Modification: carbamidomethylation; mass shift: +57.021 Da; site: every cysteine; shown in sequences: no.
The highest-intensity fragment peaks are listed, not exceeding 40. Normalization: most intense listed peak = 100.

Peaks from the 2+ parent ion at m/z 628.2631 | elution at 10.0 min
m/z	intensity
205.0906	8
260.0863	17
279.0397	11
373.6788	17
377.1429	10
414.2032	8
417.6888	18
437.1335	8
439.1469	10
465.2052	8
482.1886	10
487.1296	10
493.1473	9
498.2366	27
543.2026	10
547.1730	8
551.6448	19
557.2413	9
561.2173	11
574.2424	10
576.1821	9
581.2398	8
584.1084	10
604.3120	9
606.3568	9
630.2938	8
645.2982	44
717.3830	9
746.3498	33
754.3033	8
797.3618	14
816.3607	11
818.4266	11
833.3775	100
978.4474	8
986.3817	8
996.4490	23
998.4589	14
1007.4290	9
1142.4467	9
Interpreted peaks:
833.3775: y7
645.2982: y5
746.3498: y6
498.2366: y4
996.4490: y8
373.6788: y6(2+)
260.0863: b3
816.3607: y7-NH3
978.4474: y8-H2O
Proposed peptide: DGSYSTFGEHR
Confidence in the match: 0.99
Other possibilities: none close
Mods: none; Theoretical neutral mass: 1254.5265 Da; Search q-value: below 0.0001; Precursor neutral mass: 1254.512 Da; Termini: one end was not made by the enzyme

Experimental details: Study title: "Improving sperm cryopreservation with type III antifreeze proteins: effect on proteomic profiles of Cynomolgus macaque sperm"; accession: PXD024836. Sample details: organism: Macaca fascicularis; material: sperm. Proteolytic enzyme: trypsin. The spectra were recorded on timsTOF Pro.